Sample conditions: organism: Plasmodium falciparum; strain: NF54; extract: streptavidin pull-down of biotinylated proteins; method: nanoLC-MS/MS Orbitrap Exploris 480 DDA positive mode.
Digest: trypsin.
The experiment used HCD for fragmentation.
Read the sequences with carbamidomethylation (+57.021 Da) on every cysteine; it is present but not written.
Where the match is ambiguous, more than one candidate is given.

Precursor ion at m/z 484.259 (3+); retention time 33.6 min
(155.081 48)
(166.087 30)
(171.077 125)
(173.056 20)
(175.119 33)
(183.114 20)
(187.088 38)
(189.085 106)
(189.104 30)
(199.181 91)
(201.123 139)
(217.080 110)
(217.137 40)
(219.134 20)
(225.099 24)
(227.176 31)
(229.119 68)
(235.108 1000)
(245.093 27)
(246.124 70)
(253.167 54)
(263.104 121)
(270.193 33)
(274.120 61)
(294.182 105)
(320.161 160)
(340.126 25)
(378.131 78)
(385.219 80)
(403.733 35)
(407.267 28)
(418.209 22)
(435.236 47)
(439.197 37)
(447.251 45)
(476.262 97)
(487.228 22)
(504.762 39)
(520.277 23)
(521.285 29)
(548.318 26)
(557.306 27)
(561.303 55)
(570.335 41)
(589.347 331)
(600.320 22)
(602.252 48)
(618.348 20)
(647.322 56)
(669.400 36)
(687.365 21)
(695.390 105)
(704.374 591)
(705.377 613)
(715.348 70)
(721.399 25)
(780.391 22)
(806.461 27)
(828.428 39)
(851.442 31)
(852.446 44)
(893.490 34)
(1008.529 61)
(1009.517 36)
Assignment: TDLLDSHVYIFK, highly likely, 90%
Cleavages seen: 9 of 11 | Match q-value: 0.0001 | Residues the ladder does not order: T1-D2, F11-K12
Labelled peaks: a2 (189.085), b2 (217.080), y2 (294.182), y6(2+) (403.733), y3 (407.267), y7(2+) (447.251), y8(2+) (504.762), y9(2+) (561.303), y4 (570.335), y5 (669.400), y6 (806.461), y7 (893.490), y8 (1008.529)